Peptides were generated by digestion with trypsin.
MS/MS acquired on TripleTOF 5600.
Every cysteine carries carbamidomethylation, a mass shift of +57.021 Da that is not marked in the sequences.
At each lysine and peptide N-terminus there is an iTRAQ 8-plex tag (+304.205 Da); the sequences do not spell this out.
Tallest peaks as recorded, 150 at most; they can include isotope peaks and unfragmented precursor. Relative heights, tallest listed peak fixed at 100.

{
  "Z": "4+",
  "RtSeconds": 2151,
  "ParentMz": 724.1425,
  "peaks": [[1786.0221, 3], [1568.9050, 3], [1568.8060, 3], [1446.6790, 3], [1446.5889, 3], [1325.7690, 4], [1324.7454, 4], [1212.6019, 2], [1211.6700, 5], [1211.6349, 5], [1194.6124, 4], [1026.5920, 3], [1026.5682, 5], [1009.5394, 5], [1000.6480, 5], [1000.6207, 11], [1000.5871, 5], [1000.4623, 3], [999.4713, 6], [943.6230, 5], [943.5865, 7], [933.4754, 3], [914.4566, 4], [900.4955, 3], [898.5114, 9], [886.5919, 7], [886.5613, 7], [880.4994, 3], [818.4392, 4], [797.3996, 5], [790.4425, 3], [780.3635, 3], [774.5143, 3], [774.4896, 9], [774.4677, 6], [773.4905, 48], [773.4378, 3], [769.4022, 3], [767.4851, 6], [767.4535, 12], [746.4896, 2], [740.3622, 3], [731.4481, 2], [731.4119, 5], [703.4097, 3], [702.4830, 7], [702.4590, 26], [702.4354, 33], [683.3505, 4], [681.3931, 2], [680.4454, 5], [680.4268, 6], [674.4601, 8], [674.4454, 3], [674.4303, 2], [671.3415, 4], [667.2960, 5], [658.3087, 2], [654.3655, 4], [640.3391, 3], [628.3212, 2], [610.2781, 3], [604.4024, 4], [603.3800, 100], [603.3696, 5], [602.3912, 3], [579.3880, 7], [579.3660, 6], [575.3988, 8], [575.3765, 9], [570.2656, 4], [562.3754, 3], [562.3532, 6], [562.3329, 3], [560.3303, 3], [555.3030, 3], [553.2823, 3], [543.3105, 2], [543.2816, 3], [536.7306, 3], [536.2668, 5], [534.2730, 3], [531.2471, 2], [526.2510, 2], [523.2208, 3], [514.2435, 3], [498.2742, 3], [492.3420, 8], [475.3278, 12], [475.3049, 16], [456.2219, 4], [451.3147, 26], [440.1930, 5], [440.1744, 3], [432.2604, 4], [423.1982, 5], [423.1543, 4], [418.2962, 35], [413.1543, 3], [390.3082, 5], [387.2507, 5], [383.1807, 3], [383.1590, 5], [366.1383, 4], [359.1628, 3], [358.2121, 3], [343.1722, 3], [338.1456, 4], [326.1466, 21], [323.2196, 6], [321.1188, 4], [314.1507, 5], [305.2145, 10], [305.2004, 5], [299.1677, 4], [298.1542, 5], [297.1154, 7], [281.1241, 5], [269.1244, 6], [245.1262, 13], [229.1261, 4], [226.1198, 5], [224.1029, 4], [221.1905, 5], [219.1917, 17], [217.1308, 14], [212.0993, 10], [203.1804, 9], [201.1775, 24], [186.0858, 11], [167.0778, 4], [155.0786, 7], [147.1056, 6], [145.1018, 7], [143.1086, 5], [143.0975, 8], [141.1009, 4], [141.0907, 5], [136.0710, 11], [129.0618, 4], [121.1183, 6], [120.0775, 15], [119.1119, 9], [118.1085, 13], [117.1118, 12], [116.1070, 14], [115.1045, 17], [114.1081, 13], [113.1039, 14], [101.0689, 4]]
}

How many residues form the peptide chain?
23 residues.

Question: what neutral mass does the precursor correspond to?
The calculation (m/z − 1.00728) × 4 returns 2892.541 Da.

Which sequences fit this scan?
IGQVAIGGPGGNPFLGQQMSTQK
Probability: 99%

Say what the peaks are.
tag reporter 113.10, tag reporter 114.11, tag reporter 115.10, tag reporter 116.11, tag reporter 117.11, tag reporter 118.11, tag reporter 119.11, tag reporter 121.12, int GQ 186.09, int GNP 269.12, intact tag 305.21, int PGGN 326.15, int PFL 358.21, a(1) 390.31, b(1) 418.30, int PGGNP 423.20, y(1) 451.31, b(2) 475.33, y(2)-NH3 562.35, int PGGNPF 570.27, a(3) 575.38, y(2) 579.37, b(3) 603.38, y(3) 680.43, b(4) 702.44, y(4) 767.45, b(5) 773.49, b(5) isotope 774.49, y(5)-H2O 880.50, b(6) 886.56, y(5) 898.51, b(7) 943.59, b(8) 1000.62, y(6)-NH3 1009.54, y(6) 1026.57, y(8)-NH3 1194.61, y(8) 1211.63, y(9) 1324.75, b(12) 1325.77

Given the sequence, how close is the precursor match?
With a calculated m/z of 724.1508, the error comes to -11.5 ppm.

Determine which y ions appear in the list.
y1, y2, y3, y4, y5, y6, y8 and y9.